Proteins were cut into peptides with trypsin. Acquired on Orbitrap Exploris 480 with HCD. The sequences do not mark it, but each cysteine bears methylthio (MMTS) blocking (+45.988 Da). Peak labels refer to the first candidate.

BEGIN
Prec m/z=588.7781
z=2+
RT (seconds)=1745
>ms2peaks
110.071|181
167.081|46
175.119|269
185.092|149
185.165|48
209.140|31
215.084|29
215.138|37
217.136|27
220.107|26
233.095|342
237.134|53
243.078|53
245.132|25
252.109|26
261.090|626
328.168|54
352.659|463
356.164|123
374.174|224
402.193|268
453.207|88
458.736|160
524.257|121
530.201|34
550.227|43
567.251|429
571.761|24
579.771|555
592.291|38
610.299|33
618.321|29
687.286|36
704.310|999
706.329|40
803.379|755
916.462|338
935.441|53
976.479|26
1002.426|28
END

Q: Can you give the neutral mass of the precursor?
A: 1175.542 Da [(m/z − 1.00728) × 2].

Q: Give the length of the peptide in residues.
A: 9 residues in total.

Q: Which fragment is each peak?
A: 175.119 [y1]; 453.207 [y3]; 567.251 [y4]; 704.310 [y5]; 352.659 [y5(2+)]; 803.379 [y6]; 402.193 [y6(2+)]; 916.462 [y7]; 458.736 [y7(2+)]; 524.257 [y8(2+)]; 261.090 [b2]; 374.174 [b3]; 610.299 [b5]; 1002.426 [b8]; 550.227 [y4-NH3]; 687.286 [y5-NH3]; 243.078 [b2-H2O]; 356.164 [b3-H2O]; 592.291 [b5-H2O]; 706.329 [b6-H2O]; 233.095 [a2]; 579.771 [precursor-H2O(2+)]; 209.140 [int. VH-CO]; 217.136 [int. MI-CO]; 237.134 [int. VH]; 245.132 [int. MI]; 252.109 [int. HN]; 530.201 [int. HNYD]; 110.071 [Imm-H]

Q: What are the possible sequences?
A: EMIVHNYDR (confidence 99%)

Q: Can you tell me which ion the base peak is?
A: The ion at m/z 704.310 is y5, corresponding to the last 5 residues (HNYDR), charge 1+.

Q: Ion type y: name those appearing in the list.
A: y1, y3, y4, y5, y6, y7 and y8.